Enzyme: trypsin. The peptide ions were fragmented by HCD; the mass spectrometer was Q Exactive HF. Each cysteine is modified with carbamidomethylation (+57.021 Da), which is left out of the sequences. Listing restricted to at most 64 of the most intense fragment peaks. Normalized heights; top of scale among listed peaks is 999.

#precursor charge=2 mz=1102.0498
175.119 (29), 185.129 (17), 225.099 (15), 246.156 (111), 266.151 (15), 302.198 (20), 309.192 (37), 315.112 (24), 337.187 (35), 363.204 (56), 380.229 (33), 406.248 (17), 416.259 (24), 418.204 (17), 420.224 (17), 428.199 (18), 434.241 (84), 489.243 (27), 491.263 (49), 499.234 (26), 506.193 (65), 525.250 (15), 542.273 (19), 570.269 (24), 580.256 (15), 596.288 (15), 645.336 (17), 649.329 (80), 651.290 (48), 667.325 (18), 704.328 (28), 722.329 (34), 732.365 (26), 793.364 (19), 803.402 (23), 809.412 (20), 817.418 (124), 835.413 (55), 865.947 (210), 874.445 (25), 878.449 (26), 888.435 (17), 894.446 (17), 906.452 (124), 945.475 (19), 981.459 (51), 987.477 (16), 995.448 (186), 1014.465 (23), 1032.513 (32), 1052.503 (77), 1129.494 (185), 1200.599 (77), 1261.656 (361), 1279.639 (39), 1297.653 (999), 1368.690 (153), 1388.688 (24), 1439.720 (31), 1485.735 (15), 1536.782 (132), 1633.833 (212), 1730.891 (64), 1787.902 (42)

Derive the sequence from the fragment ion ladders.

Precursor record: m/z 1102.0498 | charge 2+ | neutral mass 2202.085 Da.

The y ladder begins at 19.018 (water plus a proton) and is read from the C-terminus:
y1 175.119: +156.101 = R
y2 246.156: +71.037 = A
y4 418.204: +172.048 = a gap that fits D + G (order open)
y5 489.243: +71.039 = A
y(n) 645.336: +156.093 = a gap that fits R, or G + V (order open)
y(n) 732.365: +87.029 = S
y(n) 803.402: +71.037 = A
y(n) 874.445: +71.043 = A
y(n) 945.475: +71.030 = A
y(n) 1032.513: +87.038 = S
y(n) 1200.599: +168.086 = a gap that fits A + P (order open)
y(n) 1297.653: +97.054 = P
y(n) 1368.690: +71.037 = A
y(n) 1439.720: +71.030 = A
y(n) 1536.782: +97.062 = P
y(n) 1633.833: +97.051 = P
y(n) 1730.891: +97.058 = P
y(n) 1787.902: +57.011 = G
End of the y ladder to MH+: 415.19 = an unresolved gap

Reading the b ions from the N-terminus, with a proton (1.007) as the start:
b2 185.129: +184.122 = a gap that fits A + L/I (order open)
b(n) 570.269: +385.140 = an unresolved gap
b(n) 667.325: +97.056 = P
b(n) 835.413: +168.088 = a gap that fits A + P (order open)
b(n) 906.452: +71.039 = A

Joining the ladders at b 185.129 and y 1787.902: 231.07 = a gap that fits A + C(+57.02) (order open)

So far the sequence reads <gap 184.122><gap 231.07>GPPPAAP<gap 168.086>SAAAS<gap 156.093>A<gap 172.048>AR, with masses in place of the unread parts.

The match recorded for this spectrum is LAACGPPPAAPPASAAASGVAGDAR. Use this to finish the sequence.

Gap 184.122 -> LA (184.121)
Gap 231.07 -> AC(cam) (231.068)
Gap 168.086 -> PA (168.090)
Gap 156.093 -> GV (156.090)
Gap 172.048 -> GD (172.048)
Peptide mass: 2202.085 Da (calculated).

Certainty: confident, 99%
Fragment assignments:
1297.653 → y15
1633.833 → y19
865.947 → y20^2
1368.690 → y16
1536.782 → y18
817.418 → y19^2
906.452 → b10
246.156 → y2
434.241 → internal-PPPAA
649.329 → y15^2
1200.599 → y14
1730.891 → y20
363.204 → internal-PPPA
835.413 → b9
1787.902 → y21
1279.639 → y15-18
337.187 → internal-PPAA
1032.513 → y12
1439.720 → y17
175.119 → y1
489.243 → y5
732.365 → y8
874.445 → y10
570.269 → b6
315.112 → internal-CGP
803.402 → y9
542.273 → a6
945.475 → y11
667.325 → b7
888.435 → b10-18
418.204 → y4
185.129 → b2
645.336 → y7
266.151 → internal-PPA